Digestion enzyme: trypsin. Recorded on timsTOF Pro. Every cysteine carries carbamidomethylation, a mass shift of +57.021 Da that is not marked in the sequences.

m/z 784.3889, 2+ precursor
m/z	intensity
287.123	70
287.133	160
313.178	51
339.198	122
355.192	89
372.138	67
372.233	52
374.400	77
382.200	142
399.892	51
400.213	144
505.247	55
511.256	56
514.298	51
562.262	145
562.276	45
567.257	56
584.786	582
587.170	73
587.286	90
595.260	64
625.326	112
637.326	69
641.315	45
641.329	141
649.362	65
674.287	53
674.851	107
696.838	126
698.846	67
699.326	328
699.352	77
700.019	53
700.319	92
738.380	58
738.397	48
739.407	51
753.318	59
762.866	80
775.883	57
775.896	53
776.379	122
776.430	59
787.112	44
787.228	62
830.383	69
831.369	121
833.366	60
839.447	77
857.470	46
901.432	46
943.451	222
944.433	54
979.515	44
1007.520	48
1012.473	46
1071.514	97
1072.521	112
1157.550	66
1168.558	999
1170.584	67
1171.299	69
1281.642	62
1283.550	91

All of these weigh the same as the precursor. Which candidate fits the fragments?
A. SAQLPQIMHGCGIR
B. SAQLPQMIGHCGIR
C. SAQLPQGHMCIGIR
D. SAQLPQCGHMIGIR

Choice A, SAQLPQIMHGCGIR. The counts of b and y ions that match are 13 for A, 11 for B, 9 for C and 9 for D.

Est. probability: 99%
Explained peaks:
* 1168.558 = y10
* 584.786 = y10(2+)
* 699.326 = y6
* 943.451 = y8
* 287.133 = b3
* 400.213 = b4
* 382.200 = b4-H2O
* 641.329 = y11(2+)
* 696.838 = y12-NH3(2+)
* 339.198 = QLP internal
* 625.326 = b6
* 1072.521 = y9+i
* 1071.514 = y9
* 830.383 = y7
* 1281.642 = y11
* 775.883 = precursor-NH3(2+)
* 505.247 = y4
* 738.397 = b7
* 562.276 = y5